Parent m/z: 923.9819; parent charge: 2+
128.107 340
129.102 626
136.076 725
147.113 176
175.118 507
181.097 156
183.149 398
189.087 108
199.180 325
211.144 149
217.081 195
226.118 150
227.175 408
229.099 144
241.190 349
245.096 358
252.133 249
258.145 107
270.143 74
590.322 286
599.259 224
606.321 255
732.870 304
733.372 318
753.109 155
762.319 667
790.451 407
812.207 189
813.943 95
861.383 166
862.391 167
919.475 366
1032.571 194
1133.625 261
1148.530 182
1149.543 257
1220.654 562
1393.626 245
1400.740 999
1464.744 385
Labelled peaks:
175.118 y1
590.322 y6
790.451 y8
919.475 y9
1032.571 y10
1133.625 y11
1220.654 y12
1464.744 y14
732.870 y14 2+
270.143 b3
1400.740 y14-CH4SO
252.133 b3-H2O
258.145 internal SAV
733.372 y14 2+ isotope
Plausible peptides:
1. ATPLPM(+15.99)STLESLASSAVR - 0.99
Error: -0.7 ppm | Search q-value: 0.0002 | Observed mass: 1845.949 Da

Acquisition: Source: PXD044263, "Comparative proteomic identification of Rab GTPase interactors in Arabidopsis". Sample from Arabidopsis thaliana. Experimental condition: strain: Col-0; material: roots; treatment: naphthyl acetic acid; dose: 5 µM; time: 3 days after treatment (17 days growth); medium: 0.3x Murashige and Skoog, 1% sucrose, liquid; extract: anti-GFP co-immunoprecipitation of crosslinked microsomes. The digestion used trypsin. The data come from Q Exactive.